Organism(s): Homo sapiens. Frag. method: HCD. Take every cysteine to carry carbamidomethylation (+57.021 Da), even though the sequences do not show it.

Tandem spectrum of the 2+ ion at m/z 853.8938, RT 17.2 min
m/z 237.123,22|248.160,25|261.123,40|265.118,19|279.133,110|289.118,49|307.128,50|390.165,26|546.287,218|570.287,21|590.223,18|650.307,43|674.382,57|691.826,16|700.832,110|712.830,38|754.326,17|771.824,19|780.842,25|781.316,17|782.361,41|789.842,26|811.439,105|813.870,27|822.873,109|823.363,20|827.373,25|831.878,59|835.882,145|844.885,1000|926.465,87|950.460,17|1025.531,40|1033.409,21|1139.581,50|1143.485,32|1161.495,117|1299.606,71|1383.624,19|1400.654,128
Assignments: internal-YT-CO at 237.123, y2+ at 248.160, internal-YT at 265.118, a2+ at 279.133, b2-H2O+ at 289.118, b2+ at 307.128, b3-H2O+ at 390.165, y5+ at 546.287, y10++ at 570.287, y11++ at 650.307, y6+ at 674.382, y12-H2O++ at 691.826, y12++ at 700.832, b13++ at 780.842, b6+ at 781.316, y13++ at 782.361, y7+ at 811.439, p-H2O++ at 844.885, y8+ at 926.465, y9+ at 1025.531, b8+ at 1033.409, y10+ at 1139.581, b9-H2O+ at 1143.485, b9+ at 1161.495, y11+ at 1299.606, y12-NH3+ at 1383.624, y12+ at 1400.654
Peptide candidates:
#1 (ac)-TYTCNVDHKPSNTK, probability 0.99
Elemental formula: C71H111N21O26S; Precursor mass error: +0.0 ppm; Measured neutral mass: 1705.773 Da; Stretches of unproven order: P10-N12